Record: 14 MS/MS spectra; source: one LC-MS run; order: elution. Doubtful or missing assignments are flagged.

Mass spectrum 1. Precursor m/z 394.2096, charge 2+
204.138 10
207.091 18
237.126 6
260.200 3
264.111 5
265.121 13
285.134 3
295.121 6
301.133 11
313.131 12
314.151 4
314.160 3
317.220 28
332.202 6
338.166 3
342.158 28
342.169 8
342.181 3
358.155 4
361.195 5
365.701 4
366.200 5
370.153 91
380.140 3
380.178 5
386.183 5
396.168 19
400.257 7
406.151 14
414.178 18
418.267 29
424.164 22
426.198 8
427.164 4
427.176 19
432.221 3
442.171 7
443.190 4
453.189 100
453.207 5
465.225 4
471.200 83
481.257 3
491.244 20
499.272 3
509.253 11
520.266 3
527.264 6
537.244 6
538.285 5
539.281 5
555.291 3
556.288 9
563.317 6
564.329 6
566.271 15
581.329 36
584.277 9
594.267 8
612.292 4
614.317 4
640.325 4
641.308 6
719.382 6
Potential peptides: no confident match

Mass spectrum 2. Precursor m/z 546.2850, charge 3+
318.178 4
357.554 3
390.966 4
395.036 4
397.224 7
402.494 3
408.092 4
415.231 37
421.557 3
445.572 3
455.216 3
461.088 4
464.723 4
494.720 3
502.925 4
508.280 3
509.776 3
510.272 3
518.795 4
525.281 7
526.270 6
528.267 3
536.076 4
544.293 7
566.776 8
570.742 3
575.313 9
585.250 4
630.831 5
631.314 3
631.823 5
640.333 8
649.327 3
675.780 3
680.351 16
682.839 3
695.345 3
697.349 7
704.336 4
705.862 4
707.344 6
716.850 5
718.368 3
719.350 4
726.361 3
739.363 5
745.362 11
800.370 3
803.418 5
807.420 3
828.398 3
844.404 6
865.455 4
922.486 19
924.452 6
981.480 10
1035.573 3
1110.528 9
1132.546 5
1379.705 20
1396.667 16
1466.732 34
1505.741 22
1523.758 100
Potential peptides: unassigned

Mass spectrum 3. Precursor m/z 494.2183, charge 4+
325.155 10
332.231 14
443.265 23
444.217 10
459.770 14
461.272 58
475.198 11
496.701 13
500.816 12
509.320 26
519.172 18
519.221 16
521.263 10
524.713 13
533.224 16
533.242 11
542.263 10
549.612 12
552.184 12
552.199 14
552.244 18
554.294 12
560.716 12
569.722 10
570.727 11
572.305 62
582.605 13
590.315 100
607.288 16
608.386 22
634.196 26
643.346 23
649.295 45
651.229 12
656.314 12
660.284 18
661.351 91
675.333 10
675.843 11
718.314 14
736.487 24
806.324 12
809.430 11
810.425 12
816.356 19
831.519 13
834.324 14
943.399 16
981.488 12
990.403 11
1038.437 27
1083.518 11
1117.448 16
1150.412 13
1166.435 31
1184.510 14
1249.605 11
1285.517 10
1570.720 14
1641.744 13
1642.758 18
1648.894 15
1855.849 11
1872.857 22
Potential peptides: no confident match

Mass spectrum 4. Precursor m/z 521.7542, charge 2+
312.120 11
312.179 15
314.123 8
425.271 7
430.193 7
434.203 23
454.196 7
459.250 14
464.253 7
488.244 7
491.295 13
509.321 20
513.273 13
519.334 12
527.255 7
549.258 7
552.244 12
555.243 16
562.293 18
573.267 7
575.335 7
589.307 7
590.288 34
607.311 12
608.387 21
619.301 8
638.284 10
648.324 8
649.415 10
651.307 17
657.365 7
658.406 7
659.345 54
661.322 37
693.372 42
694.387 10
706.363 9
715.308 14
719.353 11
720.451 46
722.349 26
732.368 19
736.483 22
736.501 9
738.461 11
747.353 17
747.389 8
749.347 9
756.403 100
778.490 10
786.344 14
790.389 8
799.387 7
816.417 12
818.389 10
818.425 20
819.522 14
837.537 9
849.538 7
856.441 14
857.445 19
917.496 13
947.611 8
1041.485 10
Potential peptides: not identified

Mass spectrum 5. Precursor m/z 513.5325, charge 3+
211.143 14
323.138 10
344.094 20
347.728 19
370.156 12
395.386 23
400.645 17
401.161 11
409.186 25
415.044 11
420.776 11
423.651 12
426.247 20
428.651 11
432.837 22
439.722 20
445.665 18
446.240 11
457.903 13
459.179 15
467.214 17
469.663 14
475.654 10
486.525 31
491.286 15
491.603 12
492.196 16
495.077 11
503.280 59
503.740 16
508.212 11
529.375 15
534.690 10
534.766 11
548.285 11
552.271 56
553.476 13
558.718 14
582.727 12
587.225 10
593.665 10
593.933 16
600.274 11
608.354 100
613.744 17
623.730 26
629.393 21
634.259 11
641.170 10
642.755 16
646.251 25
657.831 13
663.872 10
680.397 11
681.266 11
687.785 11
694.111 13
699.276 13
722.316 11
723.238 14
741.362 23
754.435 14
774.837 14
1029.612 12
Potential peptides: no confident match

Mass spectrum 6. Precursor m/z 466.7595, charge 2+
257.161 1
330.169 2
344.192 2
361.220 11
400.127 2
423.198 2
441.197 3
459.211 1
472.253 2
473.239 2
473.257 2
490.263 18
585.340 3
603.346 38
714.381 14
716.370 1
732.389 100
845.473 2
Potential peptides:
1. SIELESVR, probability 95%
Mods: none
Precursor error: +7.5 ppm
Ions assigned: 257.161 = y2-NH3 | 330.169 = b3 | 344.192 = y3-NH3 | 361.220 = y3 | 459.211 = internal-ELES | 472.253 = y4-H2O | 473.239 = y4-NH3 | 490.263 = y4 | 585.340 = y5-H2O | 603.346 = y5 | 714.381 = y6-H2O | 732.389 = y6 | 845.473 = y7

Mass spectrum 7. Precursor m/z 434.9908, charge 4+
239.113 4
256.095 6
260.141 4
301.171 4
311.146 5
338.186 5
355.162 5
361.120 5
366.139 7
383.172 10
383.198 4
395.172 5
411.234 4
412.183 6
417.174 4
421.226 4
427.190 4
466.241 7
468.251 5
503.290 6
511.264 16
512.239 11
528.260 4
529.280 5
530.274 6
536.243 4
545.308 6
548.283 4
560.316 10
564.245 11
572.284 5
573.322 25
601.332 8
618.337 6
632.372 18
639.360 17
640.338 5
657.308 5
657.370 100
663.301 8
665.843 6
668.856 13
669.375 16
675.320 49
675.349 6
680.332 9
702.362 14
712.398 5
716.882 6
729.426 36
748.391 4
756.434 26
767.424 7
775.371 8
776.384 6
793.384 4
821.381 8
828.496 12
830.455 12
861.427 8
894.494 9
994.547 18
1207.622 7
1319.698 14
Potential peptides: no confident match

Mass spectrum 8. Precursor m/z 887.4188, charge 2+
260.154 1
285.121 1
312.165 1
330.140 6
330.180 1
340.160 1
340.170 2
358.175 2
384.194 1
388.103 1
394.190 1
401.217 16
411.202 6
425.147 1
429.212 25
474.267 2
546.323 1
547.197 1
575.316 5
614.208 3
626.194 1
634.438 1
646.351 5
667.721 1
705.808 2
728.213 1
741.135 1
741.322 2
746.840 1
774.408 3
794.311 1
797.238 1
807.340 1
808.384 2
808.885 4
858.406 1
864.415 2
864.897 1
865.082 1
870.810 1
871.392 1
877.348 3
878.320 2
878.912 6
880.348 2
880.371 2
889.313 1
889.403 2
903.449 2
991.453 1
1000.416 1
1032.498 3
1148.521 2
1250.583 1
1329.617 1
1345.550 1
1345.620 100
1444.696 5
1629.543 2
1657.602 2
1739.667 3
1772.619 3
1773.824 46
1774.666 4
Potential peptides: no reliable match

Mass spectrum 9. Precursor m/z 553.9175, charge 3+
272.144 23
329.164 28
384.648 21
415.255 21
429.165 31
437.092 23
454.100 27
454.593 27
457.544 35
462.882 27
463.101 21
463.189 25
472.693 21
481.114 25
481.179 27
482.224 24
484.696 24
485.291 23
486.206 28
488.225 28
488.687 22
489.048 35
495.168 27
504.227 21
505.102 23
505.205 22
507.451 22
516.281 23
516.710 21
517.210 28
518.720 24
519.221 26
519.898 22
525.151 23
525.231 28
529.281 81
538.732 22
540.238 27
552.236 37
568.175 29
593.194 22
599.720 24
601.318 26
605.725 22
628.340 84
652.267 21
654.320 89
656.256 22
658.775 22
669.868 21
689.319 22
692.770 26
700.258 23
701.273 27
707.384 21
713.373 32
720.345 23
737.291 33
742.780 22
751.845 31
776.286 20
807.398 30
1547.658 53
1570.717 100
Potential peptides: unknown

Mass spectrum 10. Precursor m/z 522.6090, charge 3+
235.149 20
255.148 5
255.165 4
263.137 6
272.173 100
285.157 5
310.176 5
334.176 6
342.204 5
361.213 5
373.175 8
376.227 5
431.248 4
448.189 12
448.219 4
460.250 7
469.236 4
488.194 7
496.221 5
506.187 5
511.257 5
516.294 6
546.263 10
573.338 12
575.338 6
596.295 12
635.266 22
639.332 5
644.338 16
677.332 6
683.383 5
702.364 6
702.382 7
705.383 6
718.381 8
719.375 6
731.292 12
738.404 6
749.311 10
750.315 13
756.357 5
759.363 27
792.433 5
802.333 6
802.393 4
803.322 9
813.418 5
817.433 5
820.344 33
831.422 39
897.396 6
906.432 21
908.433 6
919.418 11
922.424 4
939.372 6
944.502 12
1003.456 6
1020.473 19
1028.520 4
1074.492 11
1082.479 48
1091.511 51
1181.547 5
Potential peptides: no confident match

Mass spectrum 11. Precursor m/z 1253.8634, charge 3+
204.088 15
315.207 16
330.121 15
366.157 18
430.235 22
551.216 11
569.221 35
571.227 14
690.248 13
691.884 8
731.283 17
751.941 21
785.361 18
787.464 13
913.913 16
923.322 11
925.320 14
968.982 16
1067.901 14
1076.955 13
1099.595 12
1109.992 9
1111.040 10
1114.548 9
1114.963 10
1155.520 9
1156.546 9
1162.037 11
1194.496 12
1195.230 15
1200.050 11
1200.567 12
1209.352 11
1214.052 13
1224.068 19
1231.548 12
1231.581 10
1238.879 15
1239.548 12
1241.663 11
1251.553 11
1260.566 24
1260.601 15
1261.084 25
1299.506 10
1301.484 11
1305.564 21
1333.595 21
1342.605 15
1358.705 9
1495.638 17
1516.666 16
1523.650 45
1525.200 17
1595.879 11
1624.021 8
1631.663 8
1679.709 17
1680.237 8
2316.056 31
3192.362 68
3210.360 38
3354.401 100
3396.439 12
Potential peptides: no peptide assigned

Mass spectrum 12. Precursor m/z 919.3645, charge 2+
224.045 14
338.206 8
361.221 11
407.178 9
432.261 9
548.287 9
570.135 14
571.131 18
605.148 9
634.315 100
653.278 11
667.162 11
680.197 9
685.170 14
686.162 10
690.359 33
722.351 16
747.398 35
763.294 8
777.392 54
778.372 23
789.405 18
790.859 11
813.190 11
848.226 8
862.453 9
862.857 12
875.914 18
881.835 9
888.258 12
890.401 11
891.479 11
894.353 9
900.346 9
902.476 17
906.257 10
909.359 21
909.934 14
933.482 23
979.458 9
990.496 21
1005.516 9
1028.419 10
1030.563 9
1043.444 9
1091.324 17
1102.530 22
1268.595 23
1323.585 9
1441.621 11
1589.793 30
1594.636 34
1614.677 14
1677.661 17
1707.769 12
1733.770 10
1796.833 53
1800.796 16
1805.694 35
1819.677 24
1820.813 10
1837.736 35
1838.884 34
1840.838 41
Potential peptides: no confident match

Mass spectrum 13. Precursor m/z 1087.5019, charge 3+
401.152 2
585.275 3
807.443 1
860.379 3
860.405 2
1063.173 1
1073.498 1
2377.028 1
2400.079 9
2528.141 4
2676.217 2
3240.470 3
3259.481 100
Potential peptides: not identified

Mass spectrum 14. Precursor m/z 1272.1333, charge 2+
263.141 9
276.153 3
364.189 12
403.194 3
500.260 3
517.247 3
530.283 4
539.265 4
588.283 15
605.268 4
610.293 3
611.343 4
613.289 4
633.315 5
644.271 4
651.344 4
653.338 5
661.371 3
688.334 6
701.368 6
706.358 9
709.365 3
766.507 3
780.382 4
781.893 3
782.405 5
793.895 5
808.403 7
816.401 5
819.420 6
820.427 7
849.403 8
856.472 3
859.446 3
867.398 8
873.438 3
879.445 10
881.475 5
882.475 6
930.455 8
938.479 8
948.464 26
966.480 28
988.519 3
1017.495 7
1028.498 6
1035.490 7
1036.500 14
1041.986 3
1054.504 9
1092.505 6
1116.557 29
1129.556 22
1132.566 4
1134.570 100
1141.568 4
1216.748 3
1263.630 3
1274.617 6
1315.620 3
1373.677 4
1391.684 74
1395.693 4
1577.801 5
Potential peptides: none found

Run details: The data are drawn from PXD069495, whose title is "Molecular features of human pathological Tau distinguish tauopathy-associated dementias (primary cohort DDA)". The sample was obtained from Homo sapiens. Enzyme: trypsin. MS instrument: timsTOF Pro.